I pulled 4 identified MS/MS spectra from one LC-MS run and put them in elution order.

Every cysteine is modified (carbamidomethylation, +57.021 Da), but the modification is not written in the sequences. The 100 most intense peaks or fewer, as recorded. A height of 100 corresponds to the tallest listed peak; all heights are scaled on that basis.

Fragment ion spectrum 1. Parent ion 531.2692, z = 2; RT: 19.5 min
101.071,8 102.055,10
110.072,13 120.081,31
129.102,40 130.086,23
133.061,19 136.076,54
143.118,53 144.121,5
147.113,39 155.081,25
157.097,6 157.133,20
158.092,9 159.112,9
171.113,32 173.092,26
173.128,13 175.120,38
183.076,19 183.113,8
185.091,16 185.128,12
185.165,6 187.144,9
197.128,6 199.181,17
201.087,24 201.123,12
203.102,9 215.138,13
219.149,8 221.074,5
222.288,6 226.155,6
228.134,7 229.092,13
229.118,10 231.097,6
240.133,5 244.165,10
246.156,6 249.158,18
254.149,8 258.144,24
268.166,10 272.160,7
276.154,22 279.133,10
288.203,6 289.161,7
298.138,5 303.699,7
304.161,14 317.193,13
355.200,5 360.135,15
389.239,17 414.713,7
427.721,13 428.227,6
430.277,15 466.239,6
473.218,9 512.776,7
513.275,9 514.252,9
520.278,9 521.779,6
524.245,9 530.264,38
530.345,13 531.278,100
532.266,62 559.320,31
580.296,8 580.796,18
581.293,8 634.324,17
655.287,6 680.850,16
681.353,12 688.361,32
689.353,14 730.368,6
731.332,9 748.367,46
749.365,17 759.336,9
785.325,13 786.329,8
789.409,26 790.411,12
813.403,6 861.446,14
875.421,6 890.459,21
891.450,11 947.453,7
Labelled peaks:
748.37	y_6
129.10	y_1-H2O
147.11	y_1
173.09	a_2
201.09	b_2
258.14	y_2-H2O
130.09	y_1-NH3
276.15	y_2
183.08	b_2-H2O
389.24	y_3
634.32	y_5
749.37	y_6 isotope
360.14	int. NNM
861.45	y_7
102.06	a_1
520.28	y_4
473.22	int. INNM
524.25	b_5-H2O
731.33	y_6-NH3
730.37	y_6-H2O
655.29	b_6-H2O
Interpretation: EAINNMIEK (secure, 99%)
Mods: none | Monoisotopic mass: 1060.5223 Da

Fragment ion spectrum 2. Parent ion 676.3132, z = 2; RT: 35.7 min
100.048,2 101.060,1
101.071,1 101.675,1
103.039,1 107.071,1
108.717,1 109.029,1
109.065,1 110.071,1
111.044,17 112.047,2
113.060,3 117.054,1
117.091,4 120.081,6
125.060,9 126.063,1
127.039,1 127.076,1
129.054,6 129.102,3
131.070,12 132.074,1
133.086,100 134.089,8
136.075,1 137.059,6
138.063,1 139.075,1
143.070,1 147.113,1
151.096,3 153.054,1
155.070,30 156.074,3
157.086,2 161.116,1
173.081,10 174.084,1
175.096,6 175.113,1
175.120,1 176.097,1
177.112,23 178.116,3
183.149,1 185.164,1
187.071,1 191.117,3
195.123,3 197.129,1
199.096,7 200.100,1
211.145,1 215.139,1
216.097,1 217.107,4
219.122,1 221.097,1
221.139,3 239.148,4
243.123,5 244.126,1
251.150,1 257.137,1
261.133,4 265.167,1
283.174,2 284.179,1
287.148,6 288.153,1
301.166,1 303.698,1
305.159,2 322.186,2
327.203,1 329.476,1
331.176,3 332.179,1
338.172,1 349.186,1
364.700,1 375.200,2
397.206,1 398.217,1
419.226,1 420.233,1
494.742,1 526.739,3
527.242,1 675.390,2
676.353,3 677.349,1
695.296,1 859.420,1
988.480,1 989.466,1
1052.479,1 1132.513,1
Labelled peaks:
120.08	F immonium
526.74	y_8^2
322.19	y_2
305.16	y_2-NH3
1052.48	y_8
187.07	b_2
527.24	y_8^2 isotope
988.48	y_8-CH4SO
175.12	y_1
494.74	y_8-CH4SO^2
397.21	b_4
695.30	y_5
Interpretation: EGLPLM[Oxidation]EEDFR (probable, 90%)
Mods: oxidation on M6 | Monoisotopic mass: 1350.6126 Da

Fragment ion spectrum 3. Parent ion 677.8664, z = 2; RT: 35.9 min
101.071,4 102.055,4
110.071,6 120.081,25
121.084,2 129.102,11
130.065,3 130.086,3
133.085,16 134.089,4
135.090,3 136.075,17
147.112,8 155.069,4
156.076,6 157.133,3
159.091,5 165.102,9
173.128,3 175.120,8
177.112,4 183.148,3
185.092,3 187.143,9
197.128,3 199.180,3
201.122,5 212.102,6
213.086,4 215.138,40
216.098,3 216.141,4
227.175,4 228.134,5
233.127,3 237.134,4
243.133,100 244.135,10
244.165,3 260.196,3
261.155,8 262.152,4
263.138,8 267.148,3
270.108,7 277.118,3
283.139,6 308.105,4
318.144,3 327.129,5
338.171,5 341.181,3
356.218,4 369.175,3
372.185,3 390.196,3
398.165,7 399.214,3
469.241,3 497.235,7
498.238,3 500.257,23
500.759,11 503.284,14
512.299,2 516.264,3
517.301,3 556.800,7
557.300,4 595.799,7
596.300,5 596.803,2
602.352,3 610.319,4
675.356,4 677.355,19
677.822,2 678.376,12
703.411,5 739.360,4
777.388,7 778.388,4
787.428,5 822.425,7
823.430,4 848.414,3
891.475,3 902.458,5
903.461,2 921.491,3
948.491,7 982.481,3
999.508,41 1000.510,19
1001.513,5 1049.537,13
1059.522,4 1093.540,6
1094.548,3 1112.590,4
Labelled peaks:
243.13	b_2
999.51	y_9
215.14	a_2
500.26	y_9^2
1000.51	y_9 isotope
503.28	y_4
129.10	y_1-H2O
500.76	y_9^2 isotope
244.14	b_2 isotope
261.16	y_2
147.11	y_1
398.17	int. PDNA
497.24	int. PDNAV
556.80	y_10^2
787.43	y_7
327.13	int. PDN
902.46	y_8
1001.51	y_9 2nd isotope
213.09	int. PD
356.22	b_3
610.32	int. PDNAVL
1112.59	y_10
557.30	y_10^2 isotope
216.14	a_2 isotope
102.06	E immonium
390.20	y_3
602.35	y_5
130.09	y_1-NH3
982.48	y_9-NH3
185.09	int. PD-CO
372.19	y_3-H2O
498.24	int. PDNAV isotope
903.46	y_8 isotope
Interpretation: LEIPDNAVLENK (secure, 99%)
Mods: none | Monoisotopic mass: 1353.7140 Da

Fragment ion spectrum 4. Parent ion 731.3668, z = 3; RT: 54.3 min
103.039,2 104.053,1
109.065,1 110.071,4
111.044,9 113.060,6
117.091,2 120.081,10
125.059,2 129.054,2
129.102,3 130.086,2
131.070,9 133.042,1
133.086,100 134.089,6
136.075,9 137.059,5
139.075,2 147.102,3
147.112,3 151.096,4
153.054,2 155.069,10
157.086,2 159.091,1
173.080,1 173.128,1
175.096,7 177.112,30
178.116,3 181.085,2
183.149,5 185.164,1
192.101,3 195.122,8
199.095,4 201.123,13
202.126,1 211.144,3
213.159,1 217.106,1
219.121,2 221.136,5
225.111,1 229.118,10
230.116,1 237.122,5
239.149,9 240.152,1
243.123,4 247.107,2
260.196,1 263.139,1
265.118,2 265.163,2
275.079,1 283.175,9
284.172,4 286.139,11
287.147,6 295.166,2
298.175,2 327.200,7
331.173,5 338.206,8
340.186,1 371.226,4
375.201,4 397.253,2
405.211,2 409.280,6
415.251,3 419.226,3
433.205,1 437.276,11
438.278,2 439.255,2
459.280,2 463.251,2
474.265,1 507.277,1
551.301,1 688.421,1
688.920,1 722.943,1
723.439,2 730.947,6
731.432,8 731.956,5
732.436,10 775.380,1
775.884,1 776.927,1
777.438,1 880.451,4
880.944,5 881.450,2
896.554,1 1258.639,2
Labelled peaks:
201.12	a_2
286.14	b_3
229.12	b_2
120.08	F immonium
284.17	y_2
880.45	y_15^2
110.07	H immonium
147.11	y_1
129.10	y_1-H2O
405.21	a_4
130.09	y_1-NH3
397.25	y_3
1258.64	y_10
775.38	y_13^2
775.88	y_13^2 isotope
133.04	C(cam) immonium
202.13	a_2 isotope
104.05	M immonium
433.21	b_4
Interpretation: DLGFPLSGFTCDQMLLLHK (secure, 99%)
Mods: only the fixed ones | Monoisotopic mass: 2191.0806 Da

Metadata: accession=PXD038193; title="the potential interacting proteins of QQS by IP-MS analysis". The biological source of the sample is Arabidopsis thaliana. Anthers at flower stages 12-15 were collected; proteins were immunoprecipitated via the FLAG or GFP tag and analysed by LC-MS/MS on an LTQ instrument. Cleaved with trypsin. MS instrument: LTQ | fragmentation: HCD.